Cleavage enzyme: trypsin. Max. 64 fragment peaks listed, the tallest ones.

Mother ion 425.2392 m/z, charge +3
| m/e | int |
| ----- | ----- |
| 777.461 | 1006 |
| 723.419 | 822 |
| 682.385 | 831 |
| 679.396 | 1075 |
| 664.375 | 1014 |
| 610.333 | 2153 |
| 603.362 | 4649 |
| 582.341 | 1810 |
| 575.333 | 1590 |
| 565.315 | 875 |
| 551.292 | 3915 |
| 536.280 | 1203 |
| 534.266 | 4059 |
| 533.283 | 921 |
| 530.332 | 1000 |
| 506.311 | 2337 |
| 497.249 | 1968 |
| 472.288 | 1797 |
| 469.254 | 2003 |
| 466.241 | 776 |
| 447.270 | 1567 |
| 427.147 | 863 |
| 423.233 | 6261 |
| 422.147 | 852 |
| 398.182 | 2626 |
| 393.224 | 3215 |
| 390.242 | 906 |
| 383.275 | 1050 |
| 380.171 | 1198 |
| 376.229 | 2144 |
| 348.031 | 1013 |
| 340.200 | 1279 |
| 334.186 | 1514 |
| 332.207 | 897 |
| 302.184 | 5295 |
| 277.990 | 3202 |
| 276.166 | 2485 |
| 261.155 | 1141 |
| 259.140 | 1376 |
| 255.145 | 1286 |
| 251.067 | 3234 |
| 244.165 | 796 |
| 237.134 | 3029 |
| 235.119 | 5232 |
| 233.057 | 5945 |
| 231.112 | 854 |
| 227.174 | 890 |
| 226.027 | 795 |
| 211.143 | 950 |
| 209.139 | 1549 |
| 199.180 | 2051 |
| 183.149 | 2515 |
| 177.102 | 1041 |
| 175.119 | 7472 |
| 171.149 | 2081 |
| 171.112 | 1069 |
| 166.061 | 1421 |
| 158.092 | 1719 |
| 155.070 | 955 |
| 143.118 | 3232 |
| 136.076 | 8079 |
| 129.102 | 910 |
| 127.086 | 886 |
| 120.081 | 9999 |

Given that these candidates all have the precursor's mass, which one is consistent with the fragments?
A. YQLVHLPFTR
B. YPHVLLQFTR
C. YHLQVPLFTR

B fits best. b and y ions matched: 3 for A, 10 for B and 3 for C.

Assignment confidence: almost certain, 99%
Annotated peaks:
F immonium: 120.081
Y immonium: 136.076
y(1): 175.119
y(3): 423.233
int PH: 235.119
y(4)-NH3: 534.266
y(4): 551.292
int HV: 237.134
b(3): 398.182
y(2): 276.166
b(5): 610.333
int LL-CO: 199.180
a(4): 469.254
b(4): 497.249
a(5): 582.341
y(1)-NH3: 158.092
int PHVL: 447.270
int HV-CO: 209.139
int PHV: 334.186
y(2)-NH3: 259.140
b(3)-H2O: 380.171
y(5): 664.375
y(6): 777.461
y(4)-H2O: 533.283
int LL: 227.174
b(6): 723.419